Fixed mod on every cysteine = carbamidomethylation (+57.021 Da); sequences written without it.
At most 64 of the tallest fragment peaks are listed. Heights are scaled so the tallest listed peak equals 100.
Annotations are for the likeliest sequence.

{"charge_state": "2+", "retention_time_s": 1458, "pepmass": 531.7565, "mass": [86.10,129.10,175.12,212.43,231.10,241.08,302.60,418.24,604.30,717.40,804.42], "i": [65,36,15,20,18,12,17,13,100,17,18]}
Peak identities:
| m/z | ion |
|---|---|
| 175.12 | y1 |
| 418.24 | y4 |
| 604.30 | y6 |
| 804.42 | y8 |
| 241.08 | b2-H2O |
| 231.10 | a2 |
| 86.10 | Imm-L/I |
Proposed peptide: EESLGEAATR
Estimated confidence: 0.99
Modifications: none
Elemental formula: C42H71N13O19
Monoisotopic mass: 1061.4989 Da
Precursor mass error: -0.4 ppm
Share of listed intensity explained: 73%
Bonds covered: 4 of 9
Protein match: Protein translocase subunit SecA (secA, A0AAJ5V9M0)
Position in protein: 751-760
Residues whose order the peaks leave open: S3-L4, G5-E6, A7-T9

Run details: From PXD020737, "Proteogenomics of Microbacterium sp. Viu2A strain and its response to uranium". The sample is from Microbacterium sp. Recorded for this sample: strain: Viu2A. The proteins had been digested by trypsin. Data acquired on Q Exactive HF.